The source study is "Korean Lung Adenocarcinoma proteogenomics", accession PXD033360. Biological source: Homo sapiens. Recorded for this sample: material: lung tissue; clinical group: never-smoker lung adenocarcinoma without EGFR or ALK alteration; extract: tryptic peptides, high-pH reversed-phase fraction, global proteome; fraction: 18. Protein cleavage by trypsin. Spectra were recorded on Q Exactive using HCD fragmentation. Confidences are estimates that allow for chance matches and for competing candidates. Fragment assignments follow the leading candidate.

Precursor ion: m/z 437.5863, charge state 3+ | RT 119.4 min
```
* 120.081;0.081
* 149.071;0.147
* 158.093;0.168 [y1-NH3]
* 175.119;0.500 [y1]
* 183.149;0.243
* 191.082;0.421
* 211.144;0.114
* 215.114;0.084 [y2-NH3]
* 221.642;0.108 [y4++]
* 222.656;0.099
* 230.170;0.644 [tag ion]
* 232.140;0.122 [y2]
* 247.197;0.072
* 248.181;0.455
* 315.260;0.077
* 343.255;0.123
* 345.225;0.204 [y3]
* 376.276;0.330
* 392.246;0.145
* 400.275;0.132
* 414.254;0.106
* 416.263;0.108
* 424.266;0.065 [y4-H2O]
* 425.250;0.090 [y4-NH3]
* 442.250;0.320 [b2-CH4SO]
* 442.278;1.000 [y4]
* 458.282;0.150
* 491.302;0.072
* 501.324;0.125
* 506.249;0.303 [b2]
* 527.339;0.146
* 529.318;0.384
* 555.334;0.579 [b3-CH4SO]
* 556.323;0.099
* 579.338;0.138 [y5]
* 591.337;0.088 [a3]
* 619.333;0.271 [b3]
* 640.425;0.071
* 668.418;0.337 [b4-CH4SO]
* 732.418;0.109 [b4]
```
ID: (+229.16)-M(+15.99)ELLHPLGR
How sure: 0.99
Modifications: a TMT 6/10/11-plex tag on the N-terminus and oxidation on M1; Molecular formula: C55[13C]4H100N15[15N]O15S; Error: -0.7 ppm; Protein: Methylmalonyl-CoA epimerase, mitochondrial (MCEE, Q96PE7); Residues: 96-104; Organism: Homo sapiens; Observed mass: 1309.737 Da; Order not shown by the fragments: M1-E2